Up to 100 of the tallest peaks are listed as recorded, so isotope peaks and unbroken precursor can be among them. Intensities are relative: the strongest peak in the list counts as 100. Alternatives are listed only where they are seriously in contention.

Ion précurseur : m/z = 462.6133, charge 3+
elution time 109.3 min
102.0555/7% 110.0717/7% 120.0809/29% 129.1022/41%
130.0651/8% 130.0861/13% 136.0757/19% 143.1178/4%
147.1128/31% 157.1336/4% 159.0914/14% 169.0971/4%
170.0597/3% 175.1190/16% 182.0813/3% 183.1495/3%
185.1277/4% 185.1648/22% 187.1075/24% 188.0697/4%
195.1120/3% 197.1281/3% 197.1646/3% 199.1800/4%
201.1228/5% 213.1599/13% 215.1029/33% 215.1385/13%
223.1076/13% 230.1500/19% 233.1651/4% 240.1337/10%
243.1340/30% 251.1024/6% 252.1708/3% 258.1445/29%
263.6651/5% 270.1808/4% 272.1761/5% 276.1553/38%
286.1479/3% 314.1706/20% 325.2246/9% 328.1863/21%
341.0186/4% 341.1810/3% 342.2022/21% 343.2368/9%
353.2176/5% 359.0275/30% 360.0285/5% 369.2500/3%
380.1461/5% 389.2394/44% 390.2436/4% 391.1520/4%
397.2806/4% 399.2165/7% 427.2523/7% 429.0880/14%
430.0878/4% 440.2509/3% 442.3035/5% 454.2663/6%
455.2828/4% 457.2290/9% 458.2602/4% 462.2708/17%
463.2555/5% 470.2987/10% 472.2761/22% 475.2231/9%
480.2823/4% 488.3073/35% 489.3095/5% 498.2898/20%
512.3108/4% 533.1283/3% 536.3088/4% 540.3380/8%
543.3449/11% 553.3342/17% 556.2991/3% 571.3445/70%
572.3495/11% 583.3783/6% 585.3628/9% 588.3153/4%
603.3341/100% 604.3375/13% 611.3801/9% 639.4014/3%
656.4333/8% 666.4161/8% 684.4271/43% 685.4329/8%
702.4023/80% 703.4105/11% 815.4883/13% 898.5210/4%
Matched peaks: [(147.1128, "y1 +K"), (276.1553, "y2 +E"), (389.2394, "y3 +L"), (488.3073, "y4 +V"), (603.3341, "y5 +D"), (702.4023, "y6 +V"), (815.4883, "y7 +L"), (230.1500, "b2 +TK"), (343.2368, "b3 +I"), (472.2761, "b4 +E"), (571.3445, "b5 +V"), (684.4271, "b6 +L"), (898.5210, "b8 +VD"), (129.1022, "y1-H2O"), (130.0861, "y1-NH3"), (258.1445, "y2-H2O"), (470.2987, "y4-H2O"), (325.2246, "b3-H2O"), (454.2663, "b4-H2O"), (553.3342, "b5-H2O"), (666.4161, "b6-H2O"), (656.4333, "a6"), (185.1648, "VL-CO internal"), (187.1075, "VD-CO internal"), (213.1599, "VL internal"), (215.1029, "VD internal"), (215.1385, "IE-CO internal"), (243.1340, "IE internal"), (314.1706, "VDV internal"), (328.1863, "LVD internal"), (342.2022, "IEV internal"), (427.2523, "VLVD internal"), (455.2828, "IEVL internal"), (457.2290, "DVLE internal"), (102.0555, "immonium E"), (390.2436, "y3 iso1"), (489.3095, "y4 iso1"), (572.3495, "b5 iso1"), (604.3375, "y5 iso1"), (685.4329, "b6 iso1"), (703.4105, "y6 iso1")]
Likeliest peptide: TKIEVLVDVLEK - almost certain, 99%
Modified residues: none; Molecular formula: C63H112N14O20; Error: +0.2 ppm; Intensity explained: 69%; Bond coverage: 10 of 11; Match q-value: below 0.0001; From protein: Beta-1,4 N-acetylgalactosaminyltransferase 2 (B4galnt2, Q09199); Protein positions: 353-364; Species: Mus musculus

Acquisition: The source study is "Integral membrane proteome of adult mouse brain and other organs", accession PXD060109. Sample species: Mus musculus. Experimental condition: genotype: wild type; material: intestine; extract: integral membrane fraction (carbonate-extracted); time: adult. Proteins were subjected to digestion with trypsin.